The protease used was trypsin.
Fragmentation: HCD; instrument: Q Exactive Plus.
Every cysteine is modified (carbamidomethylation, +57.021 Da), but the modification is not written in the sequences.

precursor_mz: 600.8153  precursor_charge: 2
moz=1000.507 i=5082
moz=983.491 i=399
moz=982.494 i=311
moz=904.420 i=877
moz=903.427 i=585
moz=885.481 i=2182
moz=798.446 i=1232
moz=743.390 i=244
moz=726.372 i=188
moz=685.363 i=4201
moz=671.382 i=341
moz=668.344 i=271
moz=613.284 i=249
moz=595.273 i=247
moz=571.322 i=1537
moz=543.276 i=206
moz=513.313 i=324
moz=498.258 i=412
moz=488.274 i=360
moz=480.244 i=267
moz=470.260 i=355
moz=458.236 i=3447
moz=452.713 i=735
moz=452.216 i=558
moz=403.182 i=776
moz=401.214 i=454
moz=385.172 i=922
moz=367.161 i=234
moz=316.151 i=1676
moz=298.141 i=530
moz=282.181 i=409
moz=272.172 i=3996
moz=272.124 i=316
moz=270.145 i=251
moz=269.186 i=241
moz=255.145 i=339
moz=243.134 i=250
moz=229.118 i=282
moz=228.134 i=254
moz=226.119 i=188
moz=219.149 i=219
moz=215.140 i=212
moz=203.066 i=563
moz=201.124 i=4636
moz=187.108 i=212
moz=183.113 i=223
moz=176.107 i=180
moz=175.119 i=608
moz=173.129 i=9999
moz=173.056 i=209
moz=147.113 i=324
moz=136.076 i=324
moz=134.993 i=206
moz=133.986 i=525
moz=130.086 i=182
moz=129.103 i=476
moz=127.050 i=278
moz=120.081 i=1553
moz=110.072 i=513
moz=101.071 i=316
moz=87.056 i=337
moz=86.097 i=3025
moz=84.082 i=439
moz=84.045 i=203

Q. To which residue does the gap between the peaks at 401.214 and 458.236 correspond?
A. Gap 57.022: glycine (G), residue mass 57.021.

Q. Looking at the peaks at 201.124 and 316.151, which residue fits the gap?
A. The spacing comes out at 115.027. That corresponds to aspartate (D), residue mass 115.027.

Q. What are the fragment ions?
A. 175.119 [y(1)] | 272.172 [y(2)] | 401.214 [y(3)] | 458.236 [y(4)] | 571.322 [y(5)] | 685.363 [y(6)] | 798.446 [y(7)] | 885.481 [y(8)] | 1000.507 [y(9)] | 201.124 [b(2)] | 316.151 [b(3)] | 403.182 [b(4)] | 743.390 [b(7)] | 255.145 [y(2)-17] | 668.344 [y(6)-17] | 982.494 [y(9)-18] | 183.113 [b(2)-18] | 298.141 [b(3)-18] | 385.172 [b(4)-18] | 498.258 [b(5)-18] | 613.284 [b(6)-17] | 726.372 [b(7)-17] | 173.129 [a(2)] | 203.066 [internal-DS] | 228.134 [internal-LN] | 229.118 [internal-LD] | 84.045 [immonium E-18] | 86.097 [immonium L/I] | 87.056 [immonium N]

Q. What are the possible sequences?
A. SLDSLNLGEPR
Assignment confidence: confident, 99%

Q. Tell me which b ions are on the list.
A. b2, b3, b4 and b7.

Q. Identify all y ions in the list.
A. y1, y2, y3, y4, y5, y6, y7, y8 and y9.

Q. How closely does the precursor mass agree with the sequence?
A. The expected m/z is 600.8146, making the error +1.2 ppm.

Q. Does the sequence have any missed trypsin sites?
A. No site was missed.